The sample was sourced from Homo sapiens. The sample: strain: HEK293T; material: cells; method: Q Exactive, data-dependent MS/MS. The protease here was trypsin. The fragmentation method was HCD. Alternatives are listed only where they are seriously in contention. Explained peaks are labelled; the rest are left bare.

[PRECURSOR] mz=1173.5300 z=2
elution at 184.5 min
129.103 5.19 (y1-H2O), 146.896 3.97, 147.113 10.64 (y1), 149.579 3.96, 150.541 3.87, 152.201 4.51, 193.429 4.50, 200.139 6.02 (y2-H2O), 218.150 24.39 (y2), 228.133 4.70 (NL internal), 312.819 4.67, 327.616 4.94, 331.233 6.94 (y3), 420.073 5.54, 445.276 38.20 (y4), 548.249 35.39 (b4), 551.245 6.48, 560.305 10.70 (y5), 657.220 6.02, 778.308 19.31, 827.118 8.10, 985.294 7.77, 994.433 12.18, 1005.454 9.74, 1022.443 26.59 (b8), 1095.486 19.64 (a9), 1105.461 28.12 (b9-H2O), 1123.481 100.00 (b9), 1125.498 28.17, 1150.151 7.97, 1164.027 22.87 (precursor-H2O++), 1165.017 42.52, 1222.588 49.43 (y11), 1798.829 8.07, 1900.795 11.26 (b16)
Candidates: {"ERFDSNC(+57.02)ITPGTEFMDNLAK picked at isotope +1": "90%"}
Modifications: carbamidomethylation on C7 | Protein's organism: Homo sapiens | Precursor neutral mass: 2345.045 Da (M+1 peak) | Order not shown by the fragments: E1-D4, S5-I8, P10-M15